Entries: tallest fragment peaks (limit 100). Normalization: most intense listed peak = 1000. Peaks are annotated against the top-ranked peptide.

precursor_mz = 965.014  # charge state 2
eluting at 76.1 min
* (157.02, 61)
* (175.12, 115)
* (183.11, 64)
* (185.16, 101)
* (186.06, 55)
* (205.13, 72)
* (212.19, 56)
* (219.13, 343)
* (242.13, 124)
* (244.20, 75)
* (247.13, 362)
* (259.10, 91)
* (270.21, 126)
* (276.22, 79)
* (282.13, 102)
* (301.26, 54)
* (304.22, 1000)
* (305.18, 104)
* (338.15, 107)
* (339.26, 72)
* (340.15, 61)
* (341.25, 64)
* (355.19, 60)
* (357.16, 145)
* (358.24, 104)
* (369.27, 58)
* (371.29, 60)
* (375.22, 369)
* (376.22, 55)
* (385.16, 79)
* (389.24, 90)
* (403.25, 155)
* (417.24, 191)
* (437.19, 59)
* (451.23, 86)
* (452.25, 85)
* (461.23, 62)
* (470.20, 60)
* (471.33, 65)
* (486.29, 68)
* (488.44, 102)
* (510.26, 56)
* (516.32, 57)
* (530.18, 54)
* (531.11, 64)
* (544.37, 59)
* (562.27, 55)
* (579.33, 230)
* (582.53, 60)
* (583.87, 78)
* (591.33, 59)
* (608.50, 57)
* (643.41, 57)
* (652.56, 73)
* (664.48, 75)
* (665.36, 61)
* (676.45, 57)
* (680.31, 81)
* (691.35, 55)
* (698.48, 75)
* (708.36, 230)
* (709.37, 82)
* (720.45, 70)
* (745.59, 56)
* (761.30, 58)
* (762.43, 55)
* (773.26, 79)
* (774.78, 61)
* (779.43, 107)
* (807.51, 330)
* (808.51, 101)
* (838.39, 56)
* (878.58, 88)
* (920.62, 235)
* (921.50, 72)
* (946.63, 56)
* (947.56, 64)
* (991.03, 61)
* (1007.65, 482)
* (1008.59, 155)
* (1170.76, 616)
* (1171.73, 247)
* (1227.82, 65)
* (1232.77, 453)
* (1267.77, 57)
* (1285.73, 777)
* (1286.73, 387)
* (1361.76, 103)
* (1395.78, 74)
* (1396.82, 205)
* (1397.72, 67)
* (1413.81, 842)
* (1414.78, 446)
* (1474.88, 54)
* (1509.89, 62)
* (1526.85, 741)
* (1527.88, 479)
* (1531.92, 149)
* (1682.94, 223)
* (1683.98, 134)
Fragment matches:
y1: 175.12
a2: 219.13
b2: 247.13
a3: 276.22
b3: 304.22
y2: 338.15
a4: 375.22
b4: 403.25
y3: 451.23
a5: 488.44
b5: 516.32
y4-NH3: 562.27
y4: 579.33
y10++: 643.41
y5-NH3: 691.35
y5: 708.36
y5 isotope: 709.37
y6: 807.51
y6 isotope: 808.51
y7: 920.62
y7 isotope: 921.50
y8: 1007.65
y8 isotope: 1008.59
y9: 1170.76
y9 isotope: 1171.73
y10-H2O: 1267.77
y10: 1285.73
y10 isotope: 1286.73
y11-H2O: 1395.78
y11-NH3: 1396.82
y11-NH3 isotope: 1397.72
y11: 1413.81
y11 isotope: 1414.78
y12-NH3: 1509.89
y12: 1526.85
y12 isotope: 1527.88
y14: 1682.94
y14 isotope: 1683.98
Best candidate: VFGVLQDYSIVEQLYR, probability 99%
Calculated mass: 1928.0044 Da
Share of listed intensity explained: 67%
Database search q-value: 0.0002
Neutral mass: 1928.013 Da

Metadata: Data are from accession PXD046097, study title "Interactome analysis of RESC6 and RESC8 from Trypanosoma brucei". The sample was prepared from Trypanosoma brucei. The study asks how the organizer protein RESC14 shapes protein interactions within the RNA editing substrate binding complex in Trypanosoma brucei mitochondria. RESC6 and RESC8 were TurboID-tagged in a RESC14 RNAi background, biotinylated mitochondrial proteins were pulled down with streptavidin, and the parental 29-13 cells served as the negative control. Experimental condition: strain: procyclic form 29-13; material: mitochondrial extract; extract: streptavidin pulldown of biotinylated proteins; genotype: RESC8-TurboID, RESC14 RNAi. The enzyme used for digestion was trypsin. Acquisition details: instrument Orbitrap Fusion Lumos, fragmentation HCD. Expect fragment mass errors of up to 0.5 m/z.